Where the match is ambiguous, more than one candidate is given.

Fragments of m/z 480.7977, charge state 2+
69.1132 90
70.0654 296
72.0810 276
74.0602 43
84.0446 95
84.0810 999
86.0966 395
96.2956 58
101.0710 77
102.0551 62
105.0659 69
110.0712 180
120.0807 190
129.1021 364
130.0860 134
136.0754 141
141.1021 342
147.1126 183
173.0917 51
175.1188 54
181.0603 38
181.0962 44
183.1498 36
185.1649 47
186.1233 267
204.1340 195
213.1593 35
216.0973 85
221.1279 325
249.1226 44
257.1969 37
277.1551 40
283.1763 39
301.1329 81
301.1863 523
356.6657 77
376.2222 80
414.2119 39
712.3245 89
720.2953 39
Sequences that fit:
- (cam)-KVIYVPGK [75%]
- K(cam)VIYVPGK [5%]
Observed mass: 959.581 Da
Annotation, assuming the first:
* 70.0654 = imm P
* 72.0810 = imm V
* 84.0810 = imm K-NH3
* 86.0966 = imm L/I
* 129.1021 = y1-H2O
* 130.0860 = y1-NH3
* 136.0754 = imm Y
* 147.1126 = y1
* 186.1233 = b1
* 204.1340 = y2
* 257.1969 = a2
* 283.1763 = y3-H2O
* 301.1863 = y3
* 376.2222 = internal-VIY

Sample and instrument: Derived from Escherichia coli. Enzymatic digestion was performed using trypsin. MS/MS on Q Exactive, fragmentation by HCD.